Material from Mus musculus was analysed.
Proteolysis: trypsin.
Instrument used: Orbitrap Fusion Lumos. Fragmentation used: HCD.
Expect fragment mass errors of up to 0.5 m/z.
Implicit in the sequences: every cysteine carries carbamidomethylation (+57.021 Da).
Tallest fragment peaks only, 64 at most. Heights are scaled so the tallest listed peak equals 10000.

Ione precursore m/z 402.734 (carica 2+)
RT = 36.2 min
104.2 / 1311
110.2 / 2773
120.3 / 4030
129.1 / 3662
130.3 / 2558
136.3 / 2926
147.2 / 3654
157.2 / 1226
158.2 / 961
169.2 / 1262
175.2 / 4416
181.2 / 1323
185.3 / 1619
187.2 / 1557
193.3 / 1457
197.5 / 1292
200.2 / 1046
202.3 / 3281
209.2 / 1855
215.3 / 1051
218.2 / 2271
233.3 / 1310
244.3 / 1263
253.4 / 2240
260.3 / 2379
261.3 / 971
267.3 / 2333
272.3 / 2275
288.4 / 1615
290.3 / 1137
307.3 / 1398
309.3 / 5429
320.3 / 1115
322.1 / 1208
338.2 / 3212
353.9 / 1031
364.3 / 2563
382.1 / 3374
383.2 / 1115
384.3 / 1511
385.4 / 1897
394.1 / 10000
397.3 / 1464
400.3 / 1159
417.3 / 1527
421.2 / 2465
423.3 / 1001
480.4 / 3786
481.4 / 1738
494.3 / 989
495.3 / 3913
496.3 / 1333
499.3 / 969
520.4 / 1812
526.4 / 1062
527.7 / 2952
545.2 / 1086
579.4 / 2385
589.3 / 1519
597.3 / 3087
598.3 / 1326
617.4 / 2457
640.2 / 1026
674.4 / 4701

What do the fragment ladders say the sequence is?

Precursor at m/z 402.734 and 2+, hence neutral mass 803.453 Da.

y ions, from the C-terminus, starting at water plus a proton (19.018):
y1 147.2: +128.2 = K/Q
y2 260.3: +113.1 = L/I
y3 423.3: +163.0 = Y
y4 480.4: +57.1 = G
y5 579.4: +99.0 = V
The gap from the last y ion to the whole peptide (MH+) is 225.1, which corresponds to possibly K/Q + P

Partial sequence: <225.1>VGYL(K/Q). L stands for leucine or isoleucine, which have the same mass.

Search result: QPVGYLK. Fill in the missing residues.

The gap of 225.1 is QP, calculated 225.111.
Total: 803.454 Da calculated, 803.453 Da from the precursor.

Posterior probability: 99%
Assignments: 394.1 = precursor-18(2+), 480.4 = y4, 129.1 = y1-18, 147.2 = y1, 382.1 = b4, 364.3 = b4-18, 579.4 = y5, 260.3 = y2, 209.2 = b2-17, 307.3 = b3-18, 290.3 = y5(2+), 383.2 = b4 M+1, 423.3 = y3